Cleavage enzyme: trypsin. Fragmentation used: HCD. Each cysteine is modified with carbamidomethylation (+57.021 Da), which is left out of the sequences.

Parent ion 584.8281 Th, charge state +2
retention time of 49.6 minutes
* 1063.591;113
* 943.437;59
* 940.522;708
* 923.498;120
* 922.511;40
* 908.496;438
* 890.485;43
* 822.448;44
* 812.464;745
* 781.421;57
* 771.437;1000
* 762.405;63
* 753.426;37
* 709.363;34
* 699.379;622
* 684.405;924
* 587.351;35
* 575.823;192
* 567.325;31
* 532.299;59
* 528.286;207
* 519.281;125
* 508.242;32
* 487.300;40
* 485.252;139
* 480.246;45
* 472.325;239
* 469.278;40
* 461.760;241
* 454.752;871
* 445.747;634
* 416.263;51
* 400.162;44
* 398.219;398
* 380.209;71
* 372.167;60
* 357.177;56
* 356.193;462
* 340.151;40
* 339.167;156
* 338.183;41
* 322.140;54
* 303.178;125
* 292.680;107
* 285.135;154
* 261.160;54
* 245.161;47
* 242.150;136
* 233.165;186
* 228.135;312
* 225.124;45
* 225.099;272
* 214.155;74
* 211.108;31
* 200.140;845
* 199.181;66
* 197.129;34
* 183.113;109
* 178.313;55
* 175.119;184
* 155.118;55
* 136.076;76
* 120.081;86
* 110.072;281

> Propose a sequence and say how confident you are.
IFHSPDLAIR (very strong, 99%)

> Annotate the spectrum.
H immonium (110.072), F immonium (120.081), y(1) (175.119), internal-HS (225.099), a(2) (233.165), b(2) (261.160), internal-FH (285.135), internal-FHS (372.167), b(3)-H2O (380.209), b(3) (398.219), y(8)-H2O²⁺ (445.747), y(8)²⁺ (454.752), y(4) (472.325), b(4) (485.252), y(9)-H2O²⁺ (519.281), y(9)²⁺ (528.286), parent-H2O²⁺ (575.823), y(5) (587.351), y(6) (684.405), y(7)-H2O (753.426), y(7) (771.437), y(8)-H2O (890.485), y(8) (908.496)

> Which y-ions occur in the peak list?
y1, y4, y5, y6, y7, y8 and y9.

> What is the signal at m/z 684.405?
Identity of m/z 684.405: y(6) - the last 6 residues (PDLAIR), charge 1+.

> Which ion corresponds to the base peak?
Peak m/z 771.437 -> y(7): the last 7 residues (SPDLAIR), charge 1+.